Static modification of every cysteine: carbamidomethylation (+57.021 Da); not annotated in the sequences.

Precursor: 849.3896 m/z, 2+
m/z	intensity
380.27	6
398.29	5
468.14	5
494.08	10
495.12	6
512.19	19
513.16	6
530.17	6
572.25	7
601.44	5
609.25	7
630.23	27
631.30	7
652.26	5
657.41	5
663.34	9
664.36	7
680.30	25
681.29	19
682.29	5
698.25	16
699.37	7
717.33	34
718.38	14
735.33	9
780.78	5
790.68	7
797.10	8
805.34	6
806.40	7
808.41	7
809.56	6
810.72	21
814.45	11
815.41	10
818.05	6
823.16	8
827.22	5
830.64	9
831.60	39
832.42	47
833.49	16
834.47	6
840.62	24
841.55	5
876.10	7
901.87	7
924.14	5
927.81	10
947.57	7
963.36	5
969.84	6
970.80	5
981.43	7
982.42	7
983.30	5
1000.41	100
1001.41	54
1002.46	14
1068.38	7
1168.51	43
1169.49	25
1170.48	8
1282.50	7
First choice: EQGTNPAPWSPEEQK (high)
Mods: none; Chemical formula: C73H108N20O27; Calculated mass: 1696.7693 Da; Precursor mass error: -2.7 ppm; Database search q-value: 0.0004; Neutral mass: 1696.765 Da; Residues whose order the peaks leave open: E1-T4, P6-A7, P8-W9, P11-K15
Fragment annotation:
380.27	6	unassigned
398.29	5	unassigned
468.14	5	unassigned
494.08	10	unassigned
495.12	6	unassigned
512.19	19	b5-H2O
513.16	6	unassigned
530.17	6	b5
572.25	7	unassigned
601.44	5	unassigned
609.25	7	b6-H2O
630.23	27	y5
631.30	7	y5 isotope
652.26	5	unassigned
657.41	5	unassigned
663.34	9	unassigned
664.36	7	unassigned
680.30	25	b7-H2O
681.29	19	unassigned
682.29	5	unassigned
698.25	16	b7
699.37	7	unassigned
717.33	34	y6
718.38	14	y6 isotope
735.33	9	unassigned
780.78	5	unassigned
790.68	7	unassigned
797.10	8	unassigned
805.34	6	unassigned
806.40	7	unassigned
808.41	7	unassigned
809.56	6	unassigned
810.72	21	unassigned
814.45	11	unassigned
815.41	10	unassigned
818.05	6	unassigned
823.16	8	unassigned
827.22	5	unassigned
830.64	9	unassigned
831.60	39	unassigned
832.42	47	unassigned
833.49	16	unassigned
834.47	6	unassigned
840.62	24	precursor-H2O++
841.55	5	unassigned
876.10	7	unassigned
901.87	7	unassigned
924.14	5	unassigned
927.81	10	unassigned
947.57	7	unassigned
963.36	5	b9-H2O
969.84	6	unassigned
970.80	5	unassigned
981.43	7	b9
982.42	7	y8-H2O
983.30	5	unassigned
1000.41	100	y8
1001.41	54	y8 isotope
1002.46	14	unassigned
1068.38	7	b10
1168.51	43	y10
1169.49	25	y10 isotope
1170.48	8	unassigned
1282.50	7	y11

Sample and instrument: In terms of species, the sample is from Magallana gigas. Proteins were cut into peptides with trypsin. Fragments were measured at unit resolution, so match them within 0.5 m/z.